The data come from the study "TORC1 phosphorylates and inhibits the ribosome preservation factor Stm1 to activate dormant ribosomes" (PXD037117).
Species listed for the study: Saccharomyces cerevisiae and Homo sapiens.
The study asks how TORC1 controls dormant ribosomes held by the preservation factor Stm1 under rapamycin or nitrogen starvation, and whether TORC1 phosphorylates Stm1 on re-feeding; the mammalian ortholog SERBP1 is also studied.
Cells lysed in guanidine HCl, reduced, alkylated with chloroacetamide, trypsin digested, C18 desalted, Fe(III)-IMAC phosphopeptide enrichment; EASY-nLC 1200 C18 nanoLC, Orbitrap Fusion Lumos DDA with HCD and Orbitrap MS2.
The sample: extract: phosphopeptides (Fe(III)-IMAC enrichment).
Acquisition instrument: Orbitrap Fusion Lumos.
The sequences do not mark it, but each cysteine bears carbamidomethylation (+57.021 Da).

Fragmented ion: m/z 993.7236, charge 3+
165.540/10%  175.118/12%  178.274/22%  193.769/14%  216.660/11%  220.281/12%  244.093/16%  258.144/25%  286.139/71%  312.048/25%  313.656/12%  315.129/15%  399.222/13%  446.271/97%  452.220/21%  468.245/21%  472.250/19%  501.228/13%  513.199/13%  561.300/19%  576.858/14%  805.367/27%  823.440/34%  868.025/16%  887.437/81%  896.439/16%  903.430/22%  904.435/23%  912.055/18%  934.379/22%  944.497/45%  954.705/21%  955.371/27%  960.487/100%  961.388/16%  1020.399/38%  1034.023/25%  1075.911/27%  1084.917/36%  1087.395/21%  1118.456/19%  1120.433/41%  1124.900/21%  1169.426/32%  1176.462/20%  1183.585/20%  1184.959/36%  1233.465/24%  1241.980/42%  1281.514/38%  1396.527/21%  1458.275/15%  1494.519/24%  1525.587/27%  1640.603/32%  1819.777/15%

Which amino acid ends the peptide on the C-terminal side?
K (lysine).

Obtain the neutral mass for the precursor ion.
2978.149 Da, calculated as (m/z − 1.00728) × 3.

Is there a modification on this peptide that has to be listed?
Yes. To be listed: phosphorylation on S18.

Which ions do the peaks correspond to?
{"y4": 561.30, "y6": 805.37, "y8": 1087.40, "y11": 1494.52, "y19++": 1169.43, "y24+++": 955.37, "b3": 286.14, "b4": 399.22, "y9-H3PO4": 1118.46, "y10-H3PO4": 1281.51, "y11-H3PO4": 1396.53, "y12-H3PO4": 1525.59, "y13-H3PO4": 1640.60, "y15-H3PO4++": 934.38, "y17-H3PO4++": 1020.40, "y18-H3PO4++": 1084.92, "y18-H2O++": 1124.90, "y19-H3PO4++": 1120.43, "y20-H3PO4++": 1184.96, "y21-H3PO4++": 1241.98, "a3": 258.14, "internal NEA": 315.13}

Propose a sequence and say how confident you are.
DGLLNEAEGDNIDEDYES(ph)DEDEERK
Certainty: firm